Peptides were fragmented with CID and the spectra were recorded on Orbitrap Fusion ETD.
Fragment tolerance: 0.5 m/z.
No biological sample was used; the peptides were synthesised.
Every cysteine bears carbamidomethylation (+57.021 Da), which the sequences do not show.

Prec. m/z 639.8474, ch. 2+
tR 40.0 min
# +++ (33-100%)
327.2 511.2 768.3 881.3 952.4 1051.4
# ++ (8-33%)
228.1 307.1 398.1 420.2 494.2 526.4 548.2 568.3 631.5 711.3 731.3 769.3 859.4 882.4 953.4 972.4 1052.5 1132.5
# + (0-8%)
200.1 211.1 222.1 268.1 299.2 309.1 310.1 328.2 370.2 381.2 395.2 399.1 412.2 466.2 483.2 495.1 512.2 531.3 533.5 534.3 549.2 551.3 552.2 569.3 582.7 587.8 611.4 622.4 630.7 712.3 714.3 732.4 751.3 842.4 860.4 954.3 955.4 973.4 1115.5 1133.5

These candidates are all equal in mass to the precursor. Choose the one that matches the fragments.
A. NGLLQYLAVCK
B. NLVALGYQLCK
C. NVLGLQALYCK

Choice B, NLVALGYQLCK. A count of matched b and y ions gives 7 for A, 19 for B and 7 for C.

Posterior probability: 0.99
Explained peaks: 307.1 = y2 | 420.2 = y3 | 548.2 = y4 | 711.3 = y5 | 768.3 = y6 | 881.3 = y7 | 952.4 = y8 | 1051.4 = y9 | 526.4 = y9(2+) | 582.7 = y10(2+) | 228.1 = b2 | 327.2 = b3 | 398.1 = b4 | 511.2 = b5 | 568.3 = b6 | 731.3 = b7 | 859.4 = b8 | 972.4 = b9 | 1132.5 = b10 | 309.1 = b3-18 | 381.2 = b4-17 | 494.2 = b5-17 | 551.3 = b6-17 | 714.3 = b7-17 | 955.4 = b9-17 | 1115.5 = b10-17 | 200.1 = a2 | 299.2 = a3 | 483.2 = a5 | 630.7 = parent-18(2+) | 399.1 = b4+i | 495.1 = b5-17+i | 512.2 = b5+i | 549.2 = y4+i | 552.2 = b6-17+i | 569.3 = b6+i | 712.3 = y5+i | 732.4 = b7+i | 769.3 = y6+i | 860.4 = b8+i | 882.4 = y7+i | 953.4 = y8+i | 973.4 = b9+i | 1052.5 = y9+i | 1133.5 = b10+i